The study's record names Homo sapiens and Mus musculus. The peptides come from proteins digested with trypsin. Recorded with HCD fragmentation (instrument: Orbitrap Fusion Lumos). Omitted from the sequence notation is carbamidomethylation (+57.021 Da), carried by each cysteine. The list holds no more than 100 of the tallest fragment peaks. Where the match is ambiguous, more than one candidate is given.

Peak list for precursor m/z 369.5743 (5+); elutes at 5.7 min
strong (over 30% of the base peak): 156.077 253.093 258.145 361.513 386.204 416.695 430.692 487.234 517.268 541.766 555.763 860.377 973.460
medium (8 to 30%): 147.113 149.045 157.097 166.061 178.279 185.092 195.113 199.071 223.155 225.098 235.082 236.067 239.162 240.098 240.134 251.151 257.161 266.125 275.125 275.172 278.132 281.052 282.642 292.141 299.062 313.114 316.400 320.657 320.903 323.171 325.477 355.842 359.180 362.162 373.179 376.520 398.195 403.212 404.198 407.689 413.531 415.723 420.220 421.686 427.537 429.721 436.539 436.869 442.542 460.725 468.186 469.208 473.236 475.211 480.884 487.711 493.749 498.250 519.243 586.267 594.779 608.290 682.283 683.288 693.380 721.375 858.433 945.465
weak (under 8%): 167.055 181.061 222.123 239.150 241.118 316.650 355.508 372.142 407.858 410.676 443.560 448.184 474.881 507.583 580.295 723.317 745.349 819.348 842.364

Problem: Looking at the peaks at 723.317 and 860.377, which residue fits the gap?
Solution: A gap of 137.060 fits histidine (H), residue mass 137.059.

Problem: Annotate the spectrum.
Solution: y1 147.11 | y2 275.17 | y4 519.24 | b2 253.09 | b6 723.32 | b6²⁺ 362.16 | b7 860.38 | b7²⁺ 430.69 | b8 973.46 | b8²⁺ 487.23 | b9²⁺ 555.76 | b10³⁺ 413.53 | b11³⁺ 442.54 | b12³⁺ 480.88 | y2-H2O 257.16 | y2-NH3 258.15 | y3-H2O 386.20 | b2-H2O 235.08 | b7-H2O 842.36 | b7-H2O²⁺ 421.69 | a2 225.10 | a8 945.47 | int. HQSD 468.19

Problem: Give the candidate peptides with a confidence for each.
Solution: DHNAREHIHQSDEQK (high)

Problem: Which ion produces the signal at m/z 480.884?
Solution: Peak at m/z 480.884, assigned b12³⁺: the first 12 residues (DHNAREHIHQSD), charge 3+.

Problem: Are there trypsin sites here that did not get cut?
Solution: Yes: after R5 (1 in all).